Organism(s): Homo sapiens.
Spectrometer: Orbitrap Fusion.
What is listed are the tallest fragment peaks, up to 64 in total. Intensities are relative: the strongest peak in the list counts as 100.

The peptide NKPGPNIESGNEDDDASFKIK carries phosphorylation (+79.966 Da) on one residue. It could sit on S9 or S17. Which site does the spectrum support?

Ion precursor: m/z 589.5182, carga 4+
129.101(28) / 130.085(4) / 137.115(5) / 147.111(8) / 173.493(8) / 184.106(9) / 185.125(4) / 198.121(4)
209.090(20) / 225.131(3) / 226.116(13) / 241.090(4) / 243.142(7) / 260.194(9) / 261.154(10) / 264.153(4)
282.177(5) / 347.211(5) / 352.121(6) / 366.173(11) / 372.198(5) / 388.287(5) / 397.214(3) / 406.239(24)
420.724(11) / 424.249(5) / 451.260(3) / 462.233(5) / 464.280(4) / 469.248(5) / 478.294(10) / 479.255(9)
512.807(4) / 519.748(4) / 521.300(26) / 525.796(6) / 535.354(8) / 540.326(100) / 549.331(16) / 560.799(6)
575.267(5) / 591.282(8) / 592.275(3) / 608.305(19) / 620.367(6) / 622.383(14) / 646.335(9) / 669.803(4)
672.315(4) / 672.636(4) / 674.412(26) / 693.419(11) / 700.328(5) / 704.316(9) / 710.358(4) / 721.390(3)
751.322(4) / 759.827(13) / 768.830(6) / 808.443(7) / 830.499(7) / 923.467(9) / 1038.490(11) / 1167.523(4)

The site is S9, and the peptide is written NKPGPNIES[+79.9663]GNEDDDASFKIK. Supporting ion data: y5 at 622.383, y6 at 693.419 and y9 at 1038.490. Fit: S9, not S17.

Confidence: very high, 99%
Ions assigned: 129.101 y1-H2O, 130.085 y1-NH3, 147.111 y1, 225.131 b2-H2O, 226.116 b2-NH3, 243.142 b2, 260.194 y2, 347.211 y6(2+), 366.173 PGPN internal, 388.287 y3, 397.214 b4, 462.233 y8(2+), 479.255 PGPNI internal, 519.748 y9(2+), 535.354 y4, 575.267 y10-H2O(2+), 591.282 b6-NH3, 592.275 b6-NH3 iso1, 608.305 b6, 622.383 y5, 669.803 y12(2+), 693.419 y6, 704.316 y13-H3PO4(2+), 721.390 b7, 768.830 y14-H3PO4(2+), 808.443 y7, 923.467 y8, 1038.490 y9, 1167.523 y10